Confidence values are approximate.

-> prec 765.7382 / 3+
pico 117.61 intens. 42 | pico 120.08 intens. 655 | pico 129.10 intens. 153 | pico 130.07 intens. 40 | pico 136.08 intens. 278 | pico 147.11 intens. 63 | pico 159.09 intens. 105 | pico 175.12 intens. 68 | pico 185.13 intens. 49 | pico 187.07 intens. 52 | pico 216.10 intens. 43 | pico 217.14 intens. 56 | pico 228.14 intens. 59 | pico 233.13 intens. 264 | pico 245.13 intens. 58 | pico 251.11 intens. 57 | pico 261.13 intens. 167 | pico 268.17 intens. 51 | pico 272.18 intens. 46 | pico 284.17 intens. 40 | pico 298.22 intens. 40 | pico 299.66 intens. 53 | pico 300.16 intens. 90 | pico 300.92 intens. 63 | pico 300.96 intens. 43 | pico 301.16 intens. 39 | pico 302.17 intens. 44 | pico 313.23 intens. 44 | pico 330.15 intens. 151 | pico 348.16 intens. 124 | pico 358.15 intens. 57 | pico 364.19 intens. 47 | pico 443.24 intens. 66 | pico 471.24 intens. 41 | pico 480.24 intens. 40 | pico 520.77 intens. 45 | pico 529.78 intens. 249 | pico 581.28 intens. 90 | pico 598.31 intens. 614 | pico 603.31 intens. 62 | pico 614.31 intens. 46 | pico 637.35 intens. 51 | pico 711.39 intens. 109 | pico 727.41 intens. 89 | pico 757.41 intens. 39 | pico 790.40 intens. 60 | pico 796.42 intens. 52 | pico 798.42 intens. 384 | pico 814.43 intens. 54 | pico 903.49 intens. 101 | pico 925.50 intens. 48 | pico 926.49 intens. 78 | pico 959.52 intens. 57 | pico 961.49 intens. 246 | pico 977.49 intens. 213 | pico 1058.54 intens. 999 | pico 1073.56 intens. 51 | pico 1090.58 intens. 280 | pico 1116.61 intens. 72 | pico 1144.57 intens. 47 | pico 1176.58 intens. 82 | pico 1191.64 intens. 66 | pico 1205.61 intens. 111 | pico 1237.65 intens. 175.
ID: KNGQWISYLFPYSIPYYR (almost certain)
Mass error: +17.6 ppm; Bond coverage: 10 of 17; From protein: GNAT family N-acetyltransferase (RAK27_10150, A0AAW9JU23); Residues: 121-138; Precursor neutral mass: 2294.193 Da; Stretches of unproven order: K1-W5, I6-S7, P15-Y17
Annotation:
175.12 → y1
598.31 → y4
299.66 → y4++
711.39 → y5
798.42 → y6
961.49 → y7
1058.54 → y8
529.78 → y8++
1205.61 → y9
603.31 → y9++
614.31 → b5
814.43 → b7
977.49 → b8
1090.58 → b9
1237.65 → b10
581.28 → y4-NH3
520.77 → y8-H2O++
796.42 → b7-H2O
480.24 → b8-H2O++
1073.56 → b9-NH3
272.18 → a3
217.14 → internal-FP-CO
233.13 → internal-PY-CO
245.13 → internal-FP
251.11 → internal-SY
261.13 → internal-PY
330.15 → internal-PYS-H2O
348.16 → internal-PYS
364.19 → internal-ISY
120.08 → imm(F)
136.08 → imm(Y)
159.09 → imm(W)
Likely interfering peptide: TSLLNVLTGIDGAEK/2 at m/z 765.93, with y1 147.11, b3 302.17, y8 790.40, y9 903.49, y11 1116.61

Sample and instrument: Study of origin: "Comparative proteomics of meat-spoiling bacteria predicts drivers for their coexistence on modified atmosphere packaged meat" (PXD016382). Conditions of this sample: material: bacterial cells; medium: meat simulation medium; time: exponential growth phase. Cleavage enzyme: trypsin. The instrument was Q Exactive HF-X, and the fragmentation method was HCD.